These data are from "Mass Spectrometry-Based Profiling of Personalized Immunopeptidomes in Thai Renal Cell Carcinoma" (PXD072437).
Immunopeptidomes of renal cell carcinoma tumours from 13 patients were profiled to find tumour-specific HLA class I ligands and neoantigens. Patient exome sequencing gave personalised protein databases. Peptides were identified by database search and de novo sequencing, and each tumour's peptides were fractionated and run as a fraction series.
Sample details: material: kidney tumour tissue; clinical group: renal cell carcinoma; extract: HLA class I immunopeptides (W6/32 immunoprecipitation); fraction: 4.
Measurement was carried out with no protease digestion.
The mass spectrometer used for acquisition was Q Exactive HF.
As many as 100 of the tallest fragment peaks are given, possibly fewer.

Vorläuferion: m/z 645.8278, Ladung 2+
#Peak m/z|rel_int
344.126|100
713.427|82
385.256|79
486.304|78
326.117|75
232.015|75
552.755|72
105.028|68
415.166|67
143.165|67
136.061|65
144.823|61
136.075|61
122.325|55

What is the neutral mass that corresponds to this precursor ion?
1289.641 Da, from (m/z − 1.00728) × 2.

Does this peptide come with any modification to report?
Yes (cyclisation to pyroglutamate on the N-terminus).

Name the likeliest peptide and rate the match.
[Gln->pyro-Glu]-QTMAYNITPLR - firm

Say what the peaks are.
136.075 -> imm Y, 326.117 -> b(3)-H2O, 344.126 -> b(3), 385.256 -> y(3), 415.166 -> b(4), 486.304 -> y(4), 713.427 -> y(6)